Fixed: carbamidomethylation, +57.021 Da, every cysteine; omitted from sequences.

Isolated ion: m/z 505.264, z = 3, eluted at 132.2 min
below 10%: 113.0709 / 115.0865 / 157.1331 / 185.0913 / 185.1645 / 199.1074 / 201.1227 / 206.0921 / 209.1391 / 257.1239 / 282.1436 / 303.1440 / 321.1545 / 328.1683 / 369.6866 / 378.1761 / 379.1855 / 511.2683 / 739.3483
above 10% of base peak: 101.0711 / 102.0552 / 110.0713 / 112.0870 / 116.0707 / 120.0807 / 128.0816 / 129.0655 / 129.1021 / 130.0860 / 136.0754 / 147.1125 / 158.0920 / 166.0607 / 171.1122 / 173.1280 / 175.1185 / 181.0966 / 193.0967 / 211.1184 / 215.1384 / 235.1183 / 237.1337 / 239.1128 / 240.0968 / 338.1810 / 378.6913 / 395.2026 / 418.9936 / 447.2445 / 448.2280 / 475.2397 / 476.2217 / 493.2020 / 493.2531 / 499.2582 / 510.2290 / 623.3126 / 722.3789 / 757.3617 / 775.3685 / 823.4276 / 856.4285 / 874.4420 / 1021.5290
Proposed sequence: QQVHPTTVIN(deam)GYR [99%]
Monoisotopic mass: 1512.7685 Da | Intensity explained: 70% | Cleavages seen: 9 of 12
Peaks accounted for: 101.0711 (a1), 110.0713 (imm(H)), 112.0870 (imm(R-NH3)), 136.0754 (imm(Y)), 158.0920 (y1-NH3), 171.1122 (int PT-CO), 173.1280 (int TV-CO), 175.1185 (y1), 181.0966 (int PT-H2O), 199.1074 (int PT), 201.1227 (int TV), 209.1391 (int VH-CO), 235.1183 (int HP), 237.1337 (int VH), 239.1128 (b2-H2O), 240.0968 (b2-NH3), 257.1239 (b2), 321.1545 (y2-NH3), 338.1810 (y2), 378.1761 (y3-NH3), 395.2026 (y3), 475.2397 (b4-H2O), 476.2217 (b4-NH3), 493.2020 (y4-NH3), 493.2531 (b4), 499.2582 (precursor-H2O 3+), 510.2290 (y4), 511.2683 (y9 2+), 623.3126 (y5), 722.3789 (y6), 775.3685 (b7-NH3), 823.4276 (y7), 874.4420 (b8-NH3), 1021.5290 (y9)

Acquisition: Biological source: Brugia malayi. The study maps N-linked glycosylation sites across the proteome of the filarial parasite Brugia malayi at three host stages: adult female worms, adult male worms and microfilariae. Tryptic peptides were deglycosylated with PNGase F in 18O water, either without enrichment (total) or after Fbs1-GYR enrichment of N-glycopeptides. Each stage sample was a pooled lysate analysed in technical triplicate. Sample conditions: material: whole worms; time: adult male; treatment: PNGase F deglycosylation in 18O water; extract: total tryptic peptides (no enrichment). Protease used: trypsin. MS used: Q Exactive.